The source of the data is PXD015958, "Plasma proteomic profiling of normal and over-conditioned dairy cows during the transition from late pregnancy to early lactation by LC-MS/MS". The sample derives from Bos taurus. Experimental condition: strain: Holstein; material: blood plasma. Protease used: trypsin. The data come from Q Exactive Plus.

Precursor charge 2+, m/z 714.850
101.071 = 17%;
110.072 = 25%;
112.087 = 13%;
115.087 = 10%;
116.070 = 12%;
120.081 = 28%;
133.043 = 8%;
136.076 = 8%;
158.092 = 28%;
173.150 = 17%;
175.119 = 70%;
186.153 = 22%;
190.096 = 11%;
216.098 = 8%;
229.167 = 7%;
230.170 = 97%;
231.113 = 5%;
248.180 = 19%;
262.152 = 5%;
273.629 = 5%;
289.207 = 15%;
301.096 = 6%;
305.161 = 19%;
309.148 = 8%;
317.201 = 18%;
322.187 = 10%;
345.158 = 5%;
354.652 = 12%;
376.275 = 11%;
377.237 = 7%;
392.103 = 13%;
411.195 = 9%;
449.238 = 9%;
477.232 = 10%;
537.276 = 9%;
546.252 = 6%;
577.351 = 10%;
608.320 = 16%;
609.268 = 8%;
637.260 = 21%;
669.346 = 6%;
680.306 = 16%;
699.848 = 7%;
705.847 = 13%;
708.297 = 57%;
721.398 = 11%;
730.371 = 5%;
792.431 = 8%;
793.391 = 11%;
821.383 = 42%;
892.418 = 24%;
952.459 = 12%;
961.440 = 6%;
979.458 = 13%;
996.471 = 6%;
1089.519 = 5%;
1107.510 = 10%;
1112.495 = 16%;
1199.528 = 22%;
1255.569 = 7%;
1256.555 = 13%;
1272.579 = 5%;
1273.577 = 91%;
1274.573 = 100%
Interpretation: [+229.1629]-SC[+57.0215]C[+57.0215]AIASQFR (99%)
Modifications: a TMT 6/10/11-plex tag on the N-terminus, carbamidomethylation on C2 and carbamidomethylation on C3
Molecular formula: C56[13C]4H98N17[15N]O18S2
Monoisotopic mass: 1427.6852 Da
Bond coverage: 9 of 9
Residues whose order the peaks leave open: none
Peak assignments:
y(1): 175.119
y(2): 322.187
y(4): 537.276
y(5): 608.320
y(6): 721.398
y(7): 792.431
y(8): 952.459
y(9): 1112.495
b(1): 317.201
b(2): 477.232
b(3): 637.260
b(4): 708.297
b(5): 821.383
b(6): 892.418
b(7): 979.458
b(8): 1107.510
y(1)-NH3: 158.092
y(2)-NH3: 305.161
b(7)-H2O: 961.440
a(1): 289.207
a(2): 449.238
a(3): 609.268
a(4): 680.306
a(5): 793.391
parent-H2O++: 705.847
int(SQ): 216.098
int(C[+57.0215]AI): 345.158
int(C[+57.0215]C[+57.0215]A): 392.103
Q immonium: 101.071
R-NH3 immonium: 112.087
F immonium: 120.081
C(cam) immonium: 133.043
whole tag: 230.170